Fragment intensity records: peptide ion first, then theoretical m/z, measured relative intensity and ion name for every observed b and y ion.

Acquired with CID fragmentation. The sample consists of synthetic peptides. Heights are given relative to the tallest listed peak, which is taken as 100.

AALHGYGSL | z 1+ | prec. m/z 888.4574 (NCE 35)
393.224 33 b4
450.246 29 b5
496.240 11 y5
613.309 100 b6
633.299 82 y6
670.331 53 b7
746.383 52 y7
757.363 82 b8
817.420 12 y8

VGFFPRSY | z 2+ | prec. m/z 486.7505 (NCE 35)
157.097 4 b2
182.081 8 y1
269.113 2 y2
304.166 21 b3
335.171 2 y5++
396.214 10 b7++
408.706 38 y6++
425.214 4 y3
437.216 4 y7++
451.234 26 b4
522.267 100 y4
548.287 2 b5
669.336 48 y5
704.388 2 b6
791.420 6 b7
816.404 18 y6
873.425 14 y7

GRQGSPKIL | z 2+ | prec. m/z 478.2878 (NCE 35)
235.670 1 y4++
245.186 9 y2
292.151 4 b6++
356.198 11 b7++
399.210 9 b4
412.741 100 b8++
470.334 6 y4
486.242 15 b5
557.366 1 y5
711.390 32 b7

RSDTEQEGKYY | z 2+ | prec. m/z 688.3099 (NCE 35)
345.145 14 y2
359.167 13 b3
460.215 4 b4
473.239 3 y3
516.241 6 b9++
530.261 9 y4
589.258 100 b5
597.773 100 b10++
659.304 2 y5
717.316 20 b6
787.362 2 y6
846.359 41 b7
903.380 40 b8
1017.452 8 y8
1031.475 50 b9

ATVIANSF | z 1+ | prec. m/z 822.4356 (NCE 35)
253.118 2 y2
272.160 4 b3
367.161 9 y3
385.245 19 b4
438.198 28 y4
456.282 30 b5
551.282 44 y5
570.325 44 b6
650.351 11 y6
657.357 100 b7

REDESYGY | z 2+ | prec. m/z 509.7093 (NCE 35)
182.081 27 y1
239.103 55 y2
401.178 2 b3
402.166 17 y3
419.172 15 b7++
489.198 8 y4
530.221 8 b4
617.253 21 b5
618.241 6 y5
780.316 100 b6
837.337 71 b7

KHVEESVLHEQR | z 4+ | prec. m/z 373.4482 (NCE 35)
175.119 1 y1
247.640 3 b4++
266.161 1 b2
285.143 6 y4++
290.159 4 y7+++
303.178 12 y2
312.161 2 b5++
333.174 2 y8+++
341.685 25 y5++
353.858 4 b9+++
355.677 5 b6++
365.230 100 b3
391.219 14 y6++
396.872 3 b10+++
409.211 6 y10+++
432.220 6 y3
434.735 40 y7++
454.897 2 y11+++
461.753 2 b8++
499.257 28 y8++
563.778 3 y9++
569.279 3 y4
682.363 2 y5

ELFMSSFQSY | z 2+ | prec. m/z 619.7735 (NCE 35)
182.081 55 y1
243.134 39 b2
269.113 61 y2
390.202 30 b3
397.172 24 y3
521.243 52 b4
544.240 67 y4
608.275 58 b5
631.272 27 y5
695.307 42 b6
718.304 73 y6
842.375 21 b7
849.345 42 y7
970.434 82 b8
996.413 30 y8
1057.466 100 b9